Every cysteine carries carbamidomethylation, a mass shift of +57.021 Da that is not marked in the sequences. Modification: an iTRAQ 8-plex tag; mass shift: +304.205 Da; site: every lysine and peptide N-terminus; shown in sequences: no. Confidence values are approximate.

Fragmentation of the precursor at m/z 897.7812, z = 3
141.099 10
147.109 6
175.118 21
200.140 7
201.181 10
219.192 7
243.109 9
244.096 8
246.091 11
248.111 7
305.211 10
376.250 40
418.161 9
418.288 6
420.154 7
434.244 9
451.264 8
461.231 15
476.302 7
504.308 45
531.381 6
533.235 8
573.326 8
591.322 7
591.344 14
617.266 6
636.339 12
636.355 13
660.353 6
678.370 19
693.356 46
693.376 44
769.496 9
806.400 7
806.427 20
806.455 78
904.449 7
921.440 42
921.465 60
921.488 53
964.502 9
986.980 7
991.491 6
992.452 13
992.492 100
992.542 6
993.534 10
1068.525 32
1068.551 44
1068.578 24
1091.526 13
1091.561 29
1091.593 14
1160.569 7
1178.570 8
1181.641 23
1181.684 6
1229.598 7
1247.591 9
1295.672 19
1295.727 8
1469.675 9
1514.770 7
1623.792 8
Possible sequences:
1. AQSSQDAVSSMNLFDLGGQYLR | firm
Mods: only the fixed ones | Mass error: -2.2 ppm | Share of listed intensity explained: 64% | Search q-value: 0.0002 | Precursor neutral mass: 2690.322 Da
Identified fragments: b7 at 992.492, y7 at 806.455, b6 at 921.465, y8 at 921.488, b2 at 504.308, y6 at 693.376, y9 at 1068.551, b1 at 376.250, b8 at 1091.561, y10 at 1181.641, y1 at 175.118, b5 at 806.427, y11 at 1295.672, b4 at 678.370, b3 at 591.344, y5 at 636.339, int(MN) at 246.091, intact tag at 305.211, int(GGQ) at 243.109, a7 at 964.502, y3-NH3 at 434.244, b3-H2O at 573.326, y3 at 451.264, b13 at 1623.792, int(SSMN) at 420.154, y10++ at 591.322, b9-H2O at 1160.569, b6-NH3 at 904.449, b4-H2O at 660.353

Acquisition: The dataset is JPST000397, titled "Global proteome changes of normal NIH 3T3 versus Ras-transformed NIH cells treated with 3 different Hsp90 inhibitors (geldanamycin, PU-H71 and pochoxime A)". The biological source of the sample is Mus musculus. Recorded for this sample: material: cultured fibroblast cells; time: 24 h treatment; medium: DMEM with 10% fetal bovine serum; mixed in run: normal NIH-3T3 and Ras-transformed NIH-3T3 cells treated with vehicle (DMSO), geldanamycin, PU-H71 or pochoxime A. The proteins underwent trypsin digestion. Instrument = TripleTOF 5600.